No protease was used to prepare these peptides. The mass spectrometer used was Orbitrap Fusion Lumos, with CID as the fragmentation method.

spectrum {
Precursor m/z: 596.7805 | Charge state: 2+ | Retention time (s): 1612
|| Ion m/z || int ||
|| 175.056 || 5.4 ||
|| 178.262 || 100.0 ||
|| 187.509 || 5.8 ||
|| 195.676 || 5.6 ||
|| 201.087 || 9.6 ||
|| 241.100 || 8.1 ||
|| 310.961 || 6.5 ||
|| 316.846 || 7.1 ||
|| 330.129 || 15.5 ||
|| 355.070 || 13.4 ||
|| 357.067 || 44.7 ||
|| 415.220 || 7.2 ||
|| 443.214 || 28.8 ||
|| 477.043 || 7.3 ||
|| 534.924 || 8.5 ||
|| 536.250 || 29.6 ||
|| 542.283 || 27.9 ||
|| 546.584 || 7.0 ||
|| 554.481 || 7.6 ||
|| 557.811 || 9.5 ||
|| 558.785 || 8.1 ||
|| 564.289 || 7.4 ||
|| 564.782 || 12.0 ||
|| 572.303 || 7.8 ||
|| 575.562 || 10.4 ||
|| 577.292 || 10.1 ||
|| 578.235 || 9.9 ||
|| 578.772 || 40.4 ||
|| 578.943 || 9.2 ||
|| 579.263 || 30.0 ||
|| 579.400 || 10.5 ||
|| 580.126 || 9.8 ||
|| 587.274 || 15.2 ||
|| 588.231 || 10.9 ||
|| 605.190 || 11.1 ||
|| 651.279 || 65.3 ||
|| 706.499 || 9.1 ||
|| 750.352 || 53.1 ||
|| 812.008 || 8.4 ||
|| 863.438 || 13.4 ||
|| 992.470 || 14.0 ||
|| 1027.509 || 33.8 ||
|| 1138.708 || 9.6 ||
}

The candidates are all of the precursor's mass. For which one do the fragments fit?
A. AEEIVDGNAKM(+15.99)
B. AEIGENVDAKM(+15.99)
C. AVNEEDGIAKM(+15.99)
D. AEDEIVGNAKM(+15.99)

Candidate A. b and y ions that find a matching peak: 10 for A, 3 for B, 1 for C and 4 for D.

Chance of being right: 99%
Peaks accounted for: 651.279 y6; 750.352 y7; 1027.509 b10; 536.250 y5; 443.214 b4; 542.283 b5; 330.129 b3; 992.470 y9; 863.438 y8; 564.782 precursor-CH4SO^2; 201.087 b2; 415.220 a4